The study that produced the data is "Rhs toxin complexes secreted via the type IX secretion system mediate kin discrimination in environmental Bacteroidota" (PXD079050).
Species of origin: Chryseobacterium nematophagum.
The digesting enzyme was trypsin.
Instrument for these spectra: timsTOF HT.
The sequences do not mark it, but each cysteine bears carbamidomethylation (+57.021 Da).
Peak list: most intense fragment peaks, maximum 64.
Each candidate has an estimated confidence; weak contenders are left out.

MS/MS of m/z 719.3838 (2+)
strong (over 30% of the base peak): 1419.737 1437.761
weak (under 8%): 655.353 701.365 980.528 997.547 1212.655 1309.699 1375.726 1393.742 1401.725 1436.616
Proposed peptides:
1. QPNTPAGEVVNRR (confidence 90%)
Modified residues: none
Chemical formula: C59H100N22O20
Mass error: +3.2 ppm
Intensity explained: 63%
Source protein: TonB-dependent receptor (D1632_03275, A0A3M7LE47)
Observed mass: 1436.753 Da
Annotation: 997.547 is y9, 1212.655 is y11, 1309.699 is y12, 655.353 is y12 2+, 980.528 is y9-NH3, 1437.761 is prec